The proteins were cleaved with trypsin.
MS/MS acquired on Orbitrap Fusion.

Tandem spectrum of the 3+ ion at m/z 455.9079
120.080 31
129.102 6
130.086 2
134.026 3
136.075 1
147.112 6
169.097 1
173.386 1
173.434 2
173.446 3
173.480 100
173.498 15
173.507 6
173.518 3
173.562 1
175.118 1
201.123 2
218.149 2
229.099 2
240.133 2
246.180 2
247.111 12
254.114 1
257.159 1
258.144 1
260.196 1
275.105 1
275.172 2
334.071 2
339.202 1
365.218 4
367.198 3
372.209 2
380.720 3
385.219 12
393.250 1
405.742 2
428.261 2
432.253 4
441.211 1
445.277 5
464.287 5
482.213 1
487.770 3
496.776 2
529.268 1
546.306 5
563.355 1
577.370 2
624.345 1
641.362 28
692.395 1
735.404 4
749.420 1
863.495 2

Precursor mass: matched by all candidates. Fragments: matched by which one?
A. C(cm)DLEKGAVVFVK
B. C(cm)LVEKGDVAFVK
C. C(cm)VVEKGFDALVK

The answer is B.

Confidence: 99%
Fragment matches: 120.080 Imm-F; 129.102 y1-18; 130.086 y1-17; 134.026 a1; 147.112 y1; 246.180 y2; 247.111 a2; 275.105 b2; 393.250 y3; 432.253 y8^2; 464.287 y4; 487.770 y9-18^2; 496.776 y9^2; 546.306 y10^2; 563.355 y5; 735.404 y7; 863.495 y8